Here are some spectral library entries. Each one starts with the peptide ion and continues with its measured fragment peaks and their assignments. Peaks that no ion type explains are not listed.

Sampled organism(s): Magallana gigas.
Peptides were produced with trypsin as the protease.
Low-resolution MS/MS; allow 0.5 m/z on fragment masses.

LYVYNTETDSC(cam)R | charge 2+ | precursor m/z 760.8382
277.19 3 b2
376.28 2 b3
520.18 100 y4-NH3
613.93 3 y10-H2O^2+
622.92 4 y10^2+
638.27 4 y5
639.27 1 y5 M+1
751.95 16 precursor-H2O^2+
868.31 4 y7
869.32 2 y7 M+1
982.30 5 y8
983.37 2 y8 M+1
1145.37 7 y9
1146.38 4 y9 M+1
1244.41 3 y10
1245.43 2 y10 M+1
Conf.: almost certain

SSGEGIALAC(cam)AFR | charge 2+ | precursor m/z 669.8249
531.31 23 b6
553.34 43 y4
554.38 13 y4 M+1
584.40 15 b7-H2O
602.40 13 b7
624.42 56 y5
625.45 21 y5 M+1
660.78 57 precursor-H2O^2+
697.47 15 b8-H2O
715.47 20 b8
737.49 53 y6
738.46 17 y6 M+1
768.54 12 b9-H2O
786.50 17 b9
808.52 100 y7
809.51 38 y7 M+1
921.68 11 y8
978.57 20 y9
Conf.: almost certain

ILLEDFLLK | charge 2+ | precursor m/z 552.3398
199.18 16 a2
227.18 24 b2
340.34 4 b3
439.42 8 y7^2+
469.40 3 b4
495.72 2 y8^2+
520.36 2 y4
584.43 2 b5
635.43 6 y5
636.34 2 y5 M+1
764.46 19 y6
765.44 7 y6 M+1
844.45 2 b7
877.52 100 y7
878.50 38 y7 M+1
957.56 3 b8
958.60 1 b8 M+1
990.67 4 y8
991.71 3 y8 M+1
Conf.: almost certain